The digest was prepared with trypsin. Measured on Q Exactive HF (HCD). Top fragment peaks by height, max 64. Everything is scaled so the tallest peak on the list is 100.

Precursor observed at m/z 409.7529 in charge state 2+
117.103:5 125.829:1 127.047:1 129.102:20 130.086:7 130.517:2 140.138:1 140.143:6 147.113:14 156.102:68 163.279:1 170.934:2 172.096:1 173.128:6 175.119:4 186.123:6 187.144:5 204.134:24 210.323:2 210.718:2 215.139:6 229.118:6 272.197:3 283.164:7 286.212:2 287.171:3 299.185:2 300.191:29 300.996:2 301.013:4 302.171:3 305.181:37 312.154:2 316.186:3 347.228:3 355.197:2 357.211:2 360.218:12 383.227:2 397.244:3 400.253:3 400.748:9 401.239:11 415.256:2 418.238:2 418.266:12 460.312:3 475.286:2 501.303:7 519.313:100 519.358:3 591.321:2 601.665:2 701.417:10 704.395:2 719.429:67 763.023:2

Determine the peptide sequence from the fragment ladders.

The neutral mass of the precursor (m/z 409.7529, 2+) is 817.491 Da.

We read the y series from the C-terminus, starting from water plus a proton (19.018):
y1 147.113: +128.095 = K
y2 204.134: +57.021 = G
y3 305.181: +101.047 = T
y4 418.266: +113.085 = L/I
y5 519.313: +101.047 = T
y(n) 719.429: +200.116 = a gap, perhaps L/I + S, or T + V
Spacing between the final y ion and MH+: 99.07 = V

Here is the b series, read from the N-terminus and starting from a proton (1.007):
b(n) 300.191: +299.184 = an open gap
b(n) 401.239: +101.048 = T

Result: V<gap 200.116>TLTGK, incomplete where a mass is shown. Any L could be I.

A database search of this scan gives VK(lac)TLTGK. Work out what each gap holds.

200.116 = K(lac) (calculated 200.116)
Peptide mass: 817.491 Da (calculated).

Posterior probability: 90%
Peak labels: y5 519.313, y6 719.429, y3 305.181, b2 300.191, y2 204.134, y1-H2O 129.102, y1 147.113, y6^2 360.218, y4 418.266, b3 401.239, y6-H2O 701.417, parent-H2O^2 400.748, b2-NH3 283.164, y1-NH3 130.086, y5-H2O 501.303, y2-H2O 186.123, int TL 215.139, int TL-CO 187.144, int K(lac)T 302.171, y4-H2O 400.253, a2 272.197, y3-H2O 287.171, int K(lac)TL-H2O 397.244, int TLT 316.186, int K(lac)TL 415.256, b3-H2O 383.227, b5-H2O^2 299.185